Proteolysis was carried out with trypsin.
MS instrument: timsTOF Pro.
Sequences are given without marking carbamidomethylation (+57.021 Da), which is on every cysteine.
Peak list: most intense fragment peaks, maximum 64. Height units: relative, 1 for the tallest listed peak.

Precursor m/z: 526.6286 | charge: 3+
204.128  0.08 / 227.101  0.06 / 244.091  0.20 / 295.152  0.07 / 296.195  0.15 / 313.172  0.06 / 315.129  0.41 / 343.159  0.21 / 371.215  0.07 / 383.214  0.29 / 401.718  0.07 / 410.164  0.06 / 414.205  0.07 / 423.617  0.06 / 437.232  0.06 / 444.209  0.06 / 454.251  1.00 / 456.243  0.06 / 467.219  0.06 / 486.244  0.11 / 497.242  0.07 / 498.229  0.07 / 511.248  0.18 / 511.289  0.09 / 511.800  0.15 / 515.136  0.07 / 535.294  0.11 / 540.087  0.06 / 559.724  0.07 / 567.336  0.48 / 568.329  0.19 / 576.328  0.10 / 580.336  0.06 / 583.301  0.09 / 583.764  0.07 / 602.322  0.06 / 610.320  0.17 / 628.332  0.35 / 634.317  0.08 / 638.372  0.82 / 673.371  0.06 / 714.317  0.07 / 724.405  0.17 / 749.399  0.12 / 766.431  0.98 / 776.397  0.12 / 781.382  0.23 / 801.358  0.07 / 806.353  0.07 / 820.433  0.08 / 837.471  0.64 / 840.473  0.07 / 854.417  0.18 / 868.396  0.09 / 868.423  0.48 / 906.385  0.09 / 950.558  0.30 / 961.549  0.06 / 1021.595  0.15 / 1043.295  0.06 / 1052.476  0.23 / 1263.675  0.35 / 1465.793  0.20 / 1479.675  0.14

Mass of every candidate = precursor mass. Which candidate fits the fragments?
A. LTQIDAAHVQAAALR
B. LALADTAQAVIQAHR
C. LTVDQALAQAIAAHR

Choose C, LTVDQALAQAIAAHR.

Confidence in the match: confident, 99%
Fragment ions: 244.091: internal DQ, 295.152: y2-NH3, 296.195: b3-H2O, 315.129: internal DQA, 343.159: internal VDQ, 383.214: y3, 437.232: y4-NH3, 444.209: internal TVDQ, 454.251: y4, 567.336: y5, 610.320: b6-H2O, 628.332: b6, 638.372: y6, 673.371: y13-H2O++, 749.399: y7-NH3, 766.431: y7, 820.433: y8-NH3, 837.471: y8, 950.558: y9, 1021.595: y10